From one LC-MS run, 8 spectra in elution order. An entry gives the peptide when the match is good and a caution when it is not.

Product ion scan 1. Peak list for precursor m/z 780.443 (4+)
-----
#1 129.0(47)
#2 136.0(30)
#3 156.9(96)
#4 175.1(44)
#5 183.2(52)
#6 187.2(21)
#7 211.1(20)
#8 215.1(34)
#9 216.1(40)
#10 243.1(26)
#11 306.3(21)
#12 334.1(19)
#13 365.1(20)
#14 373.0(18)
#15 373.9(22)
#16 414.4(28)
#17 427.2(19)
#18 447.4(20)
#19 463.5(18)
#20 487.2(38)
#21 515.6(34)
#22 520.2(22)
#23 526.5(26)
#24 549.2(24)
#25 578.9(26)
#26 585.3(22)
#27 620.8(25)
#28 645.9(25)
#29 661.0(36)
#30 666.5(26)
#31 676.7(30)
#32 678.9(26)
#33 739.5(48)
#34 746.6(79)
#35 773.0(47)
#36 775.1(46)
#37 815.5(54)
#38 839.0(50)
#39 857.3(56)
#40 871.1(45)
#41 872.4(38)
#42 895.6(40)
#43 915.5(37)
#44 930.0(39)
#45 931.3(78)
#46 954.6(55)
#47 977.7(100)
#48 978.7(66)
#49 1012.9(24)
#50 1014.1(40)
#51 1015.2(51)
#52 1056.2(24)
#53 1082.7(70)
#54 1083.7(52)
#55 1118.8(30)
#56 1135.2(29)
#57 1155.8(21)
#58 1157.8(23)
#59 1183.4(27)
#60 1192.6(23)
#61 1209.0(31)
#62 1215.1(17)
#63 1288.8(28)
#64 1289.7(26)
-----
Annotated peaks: 520.2 is y(4), 746.6 is y(6), 373.9 is y(6)++, 1288.8 is y(11), 872.4 is y(15)++, 977.7 is y(17)++, 1082.7 is y(19)++, 216.1 is b(2), 306.3 is b(6)++, 427.2 is b(8)++, 954.6 is b(9), 526.5 is b(10)++, 915.5 is b(17)++, 1289.7 is y(11) iso1
Call: SQGKPIELTPLPLLKDVPTSEQPELFLK at M+1, 0.90
Calculated monoisotopic mass: 3116.7373 Da
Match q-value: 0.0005

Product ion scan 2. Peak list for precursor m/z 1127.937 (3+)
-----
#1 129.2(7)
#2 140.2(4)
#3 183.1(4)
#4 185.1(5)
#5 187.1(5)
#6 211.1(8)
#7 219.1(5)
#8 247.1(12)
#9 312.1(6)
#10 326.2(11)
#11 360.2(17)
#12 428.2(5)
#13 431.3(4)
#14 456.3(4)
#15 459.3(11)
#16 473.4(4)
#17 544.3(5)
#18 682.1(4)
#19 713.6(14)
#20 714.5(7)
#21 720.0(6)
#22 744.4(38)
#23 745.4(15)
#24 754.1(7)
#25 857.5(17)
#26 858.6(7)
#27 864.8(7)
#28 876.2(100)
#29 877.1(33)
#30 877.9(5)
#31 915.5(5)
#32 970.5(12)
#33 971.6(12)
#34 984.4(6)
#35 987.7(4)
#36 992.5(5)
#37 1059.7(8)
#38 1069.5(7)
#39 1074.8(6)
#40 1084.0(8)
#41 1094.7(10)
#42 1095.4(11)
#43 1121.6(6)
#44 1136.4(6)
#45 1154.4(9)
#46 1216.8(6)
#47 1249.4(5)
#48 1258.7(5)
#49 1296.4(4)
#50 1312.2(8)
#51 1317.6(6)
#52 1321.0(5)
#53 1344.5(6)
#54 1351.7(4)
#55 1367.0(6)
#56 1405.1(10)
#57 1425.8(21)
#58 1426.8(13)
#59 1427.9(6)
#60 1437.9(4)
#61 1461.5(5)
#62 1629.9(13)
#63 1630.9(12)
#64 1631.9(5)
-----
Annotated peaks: 744.4 is y(7), 857.5 is y(8), 970.5 is y(9), 1425.8 is y(14), 713.6 is y(14)++, 876.2 is y(17)++, 1405.1 is y(27)++, 1461.5 is y(28)++, 247.1 is b(2), 360.2 is b(3), 459.3 is b(4), 1629.9 is b(15), 1074.8 is y(21)-H2O++, 219.1 is a(2), 431.3 is a(4), 745.4 is y(7) iso1, 858.6 is y(8) iso1, 1426.8 is y(14) iso1, 1630.9 is b(15) iso1
Call: VFLVIADSLQQKDGDPPMPTTGVILPSGNTLR at M+2, 0.85
Calculated monoisotopic mass: 3378.7857 Da
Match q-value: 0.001

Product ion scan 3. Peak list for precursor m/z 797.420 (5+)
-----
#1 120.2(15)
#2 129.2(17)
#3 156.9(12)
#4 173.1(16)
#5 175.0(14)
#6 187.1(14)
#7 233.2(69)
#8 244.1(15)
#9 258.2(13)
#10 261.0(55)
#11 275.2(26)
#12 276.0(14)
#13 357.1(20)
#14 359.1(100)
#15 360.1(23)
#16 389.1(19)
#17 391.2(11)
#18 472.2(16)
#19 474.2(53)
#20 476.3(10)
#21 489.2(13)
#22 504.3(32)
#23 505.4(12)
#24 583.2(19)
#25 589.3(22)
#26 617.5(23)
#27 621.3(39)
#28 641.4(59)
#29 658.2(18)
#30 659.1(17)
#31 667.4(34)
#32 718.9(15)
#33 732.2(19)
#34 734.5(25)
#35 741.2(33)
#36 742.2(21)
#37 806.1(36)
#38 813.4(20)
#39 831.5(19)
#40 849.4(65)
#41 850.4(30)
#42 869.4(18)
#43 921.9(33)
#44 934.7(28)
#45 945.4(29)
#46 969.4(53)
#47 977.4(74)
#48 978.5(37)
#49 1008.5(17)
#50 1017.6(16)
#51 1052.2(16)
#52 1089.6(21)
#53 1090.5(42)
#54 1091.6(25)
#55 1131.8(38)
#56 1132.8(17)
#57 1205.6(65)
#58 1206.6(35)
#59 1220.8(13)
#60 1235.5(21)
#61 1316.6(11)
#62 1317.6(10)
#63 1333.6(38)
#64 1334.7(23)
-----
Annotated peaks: 175.0 is y(1), 359.1 is y(3), 472.2 is y(4), 641.4 is y(12)++, 806.1 is y(15)++, 1131.8 is y(21)++, 921.9 is y(25)+++, 813.4 is b(7), 1089.6 is b(9), 1220.8 is b(10), 869.4 is y(8)-H2O, 129.2 is a(1), 258.2 is a(2), 120.2 is imm. F, 360.1 is y(3) iso1
Call: RELLMGIFEMGWEKPSPIQ(+0.98)EESIPIALSGRDILAR, 0.45; alternatively RELLMGIFEMGWEKPSPIQEESIPIALSGRDILAR at M+1, 0.25
Either deamidation, or the instrument picked a heavier isotope.

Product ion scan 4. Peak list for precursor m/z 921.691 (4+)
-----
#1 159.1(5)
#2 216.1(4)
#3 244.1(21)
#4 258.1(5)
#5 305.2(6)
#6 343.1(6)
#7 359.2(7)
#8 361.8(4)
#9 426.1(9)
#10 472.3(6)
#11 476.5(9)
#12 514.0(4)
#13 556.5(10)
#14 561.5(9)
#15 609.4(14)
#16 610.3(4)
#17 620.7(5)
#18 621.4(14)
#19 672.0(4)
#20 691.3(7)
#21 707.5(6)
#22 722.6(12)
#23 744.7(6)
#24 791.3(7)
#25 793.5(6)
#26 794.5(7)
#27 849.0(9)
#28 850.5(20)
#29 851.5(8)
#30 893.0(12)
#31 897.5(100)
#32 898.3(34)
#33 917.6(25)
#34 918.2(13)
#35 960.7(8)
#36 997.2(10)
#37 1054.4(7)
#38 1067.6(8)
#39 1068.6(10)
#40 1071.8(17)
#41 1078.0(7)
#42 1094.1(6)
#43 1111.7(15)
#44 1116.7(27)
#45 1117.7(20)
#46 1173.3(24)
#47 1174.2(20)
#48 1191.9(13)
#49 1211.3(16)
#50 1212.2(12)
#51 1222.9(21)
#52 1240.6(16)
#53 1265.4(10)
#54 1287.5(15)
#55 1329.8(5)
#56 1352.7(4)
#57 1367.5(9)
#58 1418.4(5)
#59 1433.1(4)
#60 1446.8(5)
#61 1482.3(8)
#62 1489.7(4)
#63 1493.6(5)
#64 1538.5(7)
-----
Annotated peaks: 359.2 is y(3), 472.3 is y(4), 609.4 is y(5), 305.2 is y(5)++, 722.6 is y(6), 361.8 is y(6)++, 793.5 is y(7), 850.5 is y(8), 426.1 is y(8)++, 476.5 is y(9)++, 1111.7 is y(11), 556.5 is y(11)++, 1240.6 is y(12), 620.7 is y(12)++, 791.3 is y(15)++, 1191.9 is y(22)++, 1265.4 is y(23)++, 1116.7 is b(19)++, 1222.9 is b(21)++, 1287.5 is b(22)++, 1367.5 is b(24)++, 1071.8 is b(29)+++, 1068.6 is y(20)-H2O++, 1067.6 is b(19)-H3PO4++, 1433.1 is b(27)-H3PO4++, 1173.3 is b(20)++ or b(21)-H3PO4++, 897.5 is prec-H3PO4++++, 917.6 is prec-H2O++++, 610.3 is y(5) iso1, 851.5 is y(8) iso1
Call: RTS(+79.97)MGGTQQQFVEGVRMEEIVEGCTGALHILAR, 0.30; alternatively RTSMGGT(+79.97)QQQFVEGVRMEEIVEGCTGALHILAR, 0.30; alternatively RT(+79.97)SMGGTQQQFVEGVRMEEIVEGCTGALHILAR, 0.05
The doubt is over which residue is modified.

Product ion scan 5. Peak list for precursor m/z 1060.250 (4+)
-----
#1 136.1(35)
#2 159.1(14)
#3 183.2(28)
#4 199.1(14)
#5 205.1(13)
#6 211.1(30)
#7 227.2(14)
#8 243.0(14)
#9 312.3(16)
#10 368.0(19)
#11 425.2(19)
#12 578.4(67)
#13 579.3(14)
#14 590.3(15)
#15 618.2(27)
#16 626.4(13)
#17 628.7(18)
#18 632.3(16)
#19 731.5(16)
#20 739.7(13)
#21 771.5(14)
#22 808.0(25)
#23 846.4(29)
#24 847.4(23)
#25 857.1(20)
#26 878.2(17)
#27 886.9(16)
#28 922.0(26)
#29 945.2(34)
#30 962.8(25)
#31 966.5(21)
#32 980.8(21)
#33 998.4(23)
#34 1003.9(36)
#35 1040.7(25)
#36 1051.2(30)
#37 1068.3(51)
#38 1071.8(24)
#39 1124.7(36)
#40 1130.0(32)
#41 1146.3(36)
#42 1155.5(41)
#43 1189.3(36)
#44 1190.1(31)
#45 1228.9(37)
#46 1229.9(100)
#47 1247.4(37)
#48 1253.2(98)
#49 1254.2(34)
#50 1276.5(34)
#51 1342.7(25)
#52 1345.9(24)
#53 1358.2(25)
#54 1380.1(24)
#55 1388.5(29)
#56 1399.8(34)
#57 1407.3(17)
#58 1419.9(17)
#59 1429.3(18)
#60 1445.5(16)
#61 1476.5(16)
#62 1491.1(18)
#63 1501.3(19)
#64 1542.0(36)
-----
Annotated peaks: 618.2 is y(5), 731.5 is y(6), 846.4 is y(7), 945.2 is y(8), 1155.5 is y(10), 578.4 is y(10)++, 628.7 is y(11)++, 922.0 is y(16)++, 1068.3 is y(18)++, 1124.7 is y(19)++, 1189.3 is y(20)++, 1228.9 is y(32)+++, 205.1 is b(2), 368.0 is b(3), 1491.1 is b(26)++, 136.1 is imm. Y
Call: TCYIAPERFVDGGMFATELEYMRDPSTPLVDLNSNQR at M+2, 0.90
Calculated monoisotopic mass: 4234.9762 Da
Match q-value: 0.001

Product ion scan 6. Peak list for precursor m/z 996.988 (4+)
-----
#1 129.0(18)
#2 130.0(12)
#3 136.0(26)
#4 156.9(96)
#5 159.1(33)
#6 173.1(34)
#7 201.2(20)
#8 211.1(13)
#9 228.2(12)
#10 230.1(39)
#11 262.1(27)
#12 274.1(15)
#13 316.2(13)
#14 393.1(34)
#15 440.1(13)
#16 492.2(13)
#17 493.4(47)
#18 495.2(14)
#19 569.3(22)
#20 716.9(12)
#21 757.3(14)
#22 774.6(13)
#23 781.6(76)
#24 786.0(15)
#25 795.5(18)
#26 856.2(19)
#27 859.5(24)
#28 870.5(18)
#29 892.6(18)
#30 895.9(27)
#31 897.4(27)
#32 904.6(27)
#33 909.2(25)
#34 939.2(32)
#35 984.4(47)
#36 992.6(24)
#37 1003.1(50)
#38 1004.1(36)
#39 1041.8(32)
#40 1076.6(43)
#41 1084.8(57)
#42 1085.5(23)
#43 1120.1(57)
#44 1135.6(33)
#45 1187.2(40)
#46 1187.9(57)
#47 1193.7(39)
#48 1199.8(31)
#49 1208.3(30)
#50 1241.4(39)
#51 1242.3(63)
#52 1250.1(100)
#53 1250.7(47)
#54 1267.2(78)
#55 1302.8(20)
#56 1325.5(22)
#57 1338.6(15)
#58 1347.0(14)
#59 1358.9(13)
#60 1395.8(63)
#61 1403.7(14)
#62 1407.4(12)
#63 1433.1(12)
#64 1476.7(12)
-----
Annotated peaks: 795.5 is y(6), 1135.6 is y(10), 781.6 is y(14)++, 939.2 is y(17)++, 1003.1 is y(19)++, 1084.8 is y(20)++, 129.0 is b(2)++, 569.3 is b(5), 870.5 is b(7), 493.4 is b(8)++, 859.5 is b(14)++, 909.2 is b(15)++, 1325.5 is b(23)++, 228.2 is a(2), 1085.5 is a(9), 992.6 is prec-H2O++++, 136.0 is imm. Y, 159.1 is imm. W
Call: VRDVVWDDQGMTWEVYGASLDPESLGVAIQNHLQR at M+1, 0.85
Calculated monoisotopic mass: 3982.9272 Da

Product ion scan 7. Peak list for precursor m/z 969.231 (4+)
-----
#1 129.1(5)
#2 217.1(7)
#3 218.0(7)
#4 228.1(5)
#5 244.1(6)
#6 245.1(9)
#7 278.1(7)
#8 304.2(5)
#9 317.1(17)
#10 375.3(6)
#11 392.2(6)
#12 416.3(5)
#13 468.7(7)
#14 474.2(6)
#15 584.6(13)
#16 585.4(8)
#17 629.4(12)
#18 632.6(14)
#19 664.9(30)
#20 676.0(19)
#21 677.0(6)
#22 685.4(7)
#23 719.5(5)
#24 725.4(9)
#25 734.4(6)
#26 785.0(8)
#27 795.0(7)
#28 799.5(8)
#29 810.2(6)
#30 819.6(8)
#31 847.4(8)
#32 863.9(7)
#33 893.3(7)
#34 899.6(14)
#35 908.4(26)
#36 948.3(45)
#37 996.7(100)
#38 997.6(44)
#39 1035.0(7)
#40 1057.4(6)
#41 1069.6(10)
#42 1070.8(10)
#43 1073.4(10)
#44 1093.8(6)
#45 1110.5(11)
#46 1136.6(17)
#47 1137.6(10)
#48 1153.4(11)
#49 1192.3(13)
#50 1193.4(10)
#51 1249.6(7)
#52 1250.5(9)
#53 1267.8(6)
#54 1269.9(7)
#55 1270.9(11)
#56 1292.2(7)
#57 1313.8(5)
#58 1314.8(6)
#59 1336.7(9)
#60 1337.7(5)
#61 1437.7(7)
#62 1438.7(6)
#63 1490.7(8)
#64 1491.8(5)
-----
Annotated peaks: 304.2 is y(2), 217.1 is y(3)++, 629.4 is y(5), 799.5 is y(7), 468.7 is y(8)++, 899.6 is y(15)++, 948.3 is y(16)++, 632.6 is y(16)+++, 996.7 is y(17)++, 664.9 is y(17)+++, 1192.3 is y(20)++, 1110.5 is y(28)+++, 1153.4 is y(29)+++, 218.0 is b(2), 317.1 is b(3), 1490.7 is b(13), 1491.8 is b(13) iso1
Call: NCVVELNFGQKEEPFFPPPEEFVFIHAVPVEER at M+1, 0.90
Calculated monoisotopic mass: 3871.8920 Da
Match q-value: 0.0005

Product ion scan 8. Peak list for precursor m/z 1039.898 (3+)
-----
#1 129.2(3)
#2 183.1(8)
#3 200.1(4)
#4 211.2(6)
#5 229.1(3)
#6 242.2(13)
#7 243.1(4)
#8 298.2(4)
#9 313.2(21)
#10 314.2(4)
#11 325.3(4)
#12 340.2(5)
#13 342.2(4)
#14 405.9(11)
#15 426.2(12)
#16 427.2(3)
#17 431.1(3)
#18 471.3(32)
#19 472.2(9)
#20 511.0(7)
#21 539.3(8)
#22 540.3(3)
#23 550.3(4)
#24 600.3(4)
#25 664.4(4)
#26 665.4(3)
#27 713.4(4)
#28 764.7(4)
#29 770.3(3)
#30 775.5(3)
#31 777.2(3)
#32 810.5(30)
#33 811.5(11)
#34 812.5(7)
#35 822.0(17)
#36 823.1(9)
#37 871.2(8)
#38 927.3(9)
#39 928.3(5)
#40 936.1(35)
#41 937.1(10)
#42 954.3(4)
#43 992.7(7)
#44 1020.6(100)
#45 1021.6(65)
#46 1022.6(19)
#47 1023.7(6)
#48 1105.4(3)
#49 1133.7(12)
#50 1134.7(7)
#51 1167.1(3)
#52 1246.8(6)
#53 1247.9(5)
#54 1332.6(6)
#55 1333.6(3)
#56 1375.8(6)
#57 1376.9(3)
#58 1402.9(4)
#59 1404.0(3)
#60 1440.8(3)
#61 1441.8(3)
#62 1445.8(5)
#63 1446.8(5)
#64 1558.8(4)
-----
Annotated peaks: 471.3 is y(4), 600.3 is y(5), 713.4 is y(6), 810.5 is y(7), 405.9 is y(7)++, 1020.6 is y(9), 511.0 is y(9)++, 1133.7 is y(10), 1246.8 is y(11), 1375.8 is y(12), 1402.9 is y(25)++, 242.2 is b(2), 313.2 is b(3), 426.2 is b(4), 539.3 is b(5), 954.3 is b(9), 664.4 is b(12)++, 1440.8 is b(13), 822.0 is b(15)++, 936.1 is b(17)++, 992.7 is b(18)++, 129.2 is y(1)-H2O, 229.1 is y(2)-NH3, 927.3 is b(17)-H2O++ or b(17)-NH3++, 427.2 is b(4) iso1, 472.2 is y(4) iso1, 540.3 is b(5) iso1, 811.5 is y(7) iso1, 1021.6 is y(9) iso1, 1134.7 is y(10) iso1, 1247.9 is y(11) iso1, 1376.9 is y(12) iso1, 1441.8 is b(13) iso1
Call: LQALLGDNEKMNLSDVELIPLPLEPQVK at M+1, 0.80

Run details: Organism of origin: Mus musculus. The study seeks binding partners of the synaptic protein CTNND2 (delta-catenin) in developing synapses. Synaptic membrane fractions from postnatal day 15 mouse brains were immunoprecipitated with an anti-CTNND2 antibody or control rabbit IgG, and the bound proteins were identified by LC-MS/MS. Sample conditions: strain: Swiss; material: brain synaptic membrane fraction; time: postnatal day 15. Digestion protease: trypsin. Acquired on Orbitrap Fusion with HCD. Fragments were measured at unit resolution, so match them within 0.5 m/z.